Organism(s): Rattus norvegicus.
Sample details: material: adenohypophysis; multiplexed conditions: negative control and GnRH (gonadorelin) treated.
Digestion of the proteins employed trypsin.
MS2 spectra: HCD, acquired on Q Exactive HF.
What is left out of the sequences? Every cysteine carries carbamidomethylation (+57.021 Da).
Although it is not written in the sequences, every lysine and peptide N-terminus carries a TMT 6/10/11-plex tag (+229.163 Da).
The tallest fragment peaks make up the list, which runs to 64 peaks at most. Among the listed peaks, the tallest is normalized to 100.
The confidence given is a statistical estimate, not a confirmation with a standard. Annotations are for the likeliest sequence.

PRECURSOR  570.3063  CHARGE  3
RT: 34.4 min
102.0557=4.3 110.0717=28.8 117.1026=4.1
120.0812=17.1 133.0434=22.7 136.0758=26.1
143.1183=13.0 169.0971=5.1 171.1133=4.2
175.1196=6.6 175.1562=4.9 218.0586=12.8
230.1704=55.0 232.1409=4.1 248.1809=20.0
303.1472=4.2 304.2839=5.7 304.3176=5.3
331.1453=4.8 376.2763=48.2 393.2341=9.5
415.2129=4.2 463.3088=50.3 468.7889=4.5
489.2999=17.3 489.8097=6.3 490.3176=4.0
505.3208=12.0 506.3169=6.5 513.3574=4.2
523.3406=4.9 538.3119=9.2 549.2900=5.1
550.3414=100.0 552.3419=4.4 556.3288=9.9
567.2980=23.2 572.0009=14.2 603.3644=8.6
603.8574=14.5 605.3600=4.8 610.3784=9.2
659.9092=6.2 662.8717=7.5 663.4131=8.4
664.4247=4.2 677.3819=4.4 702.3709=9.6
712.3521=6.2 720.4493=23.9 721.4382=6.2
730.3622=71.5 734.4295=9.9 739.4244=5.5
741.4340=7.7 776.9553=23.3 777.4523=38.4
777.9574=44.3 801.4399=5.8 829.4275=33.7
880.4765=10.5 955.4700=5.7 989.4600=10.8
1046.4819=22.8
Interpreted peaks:
mz,ion
376.28,y1 +K
463.31,y2 +S
550.34,y3 +S
720.45,y5 +GI
880.48,y6 +C
567.30,b3 +SYS
730.36,b4 +Y
829.43,b5 +V
989.46,b6 +C
1046.48,b7 +G
549.29,b3-H2O
712.35,b4-H2O
702.37,a4
801.44,a5
143.12,internal GI-CO
171.11,internal GI
218.06,internal CG
331.15,internal CGI
133.04,imm(C(cam))
136.08,imm(Y)
230.17,intact tag
Hits:
  SYSYVCGISSK (near certain, 99%)
Chemical formula: C70[13C]8H123N15[15N]2O23S
Calculated mass: 1707.8908 Da
Bond coverage: 8 of 10
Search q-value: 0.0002
Protein match: GMP synthase [glutamine-hydrolyzing] (Gmps, Q4V7C6)
Location: 525-535
Protein's organism: Rattus norvegicus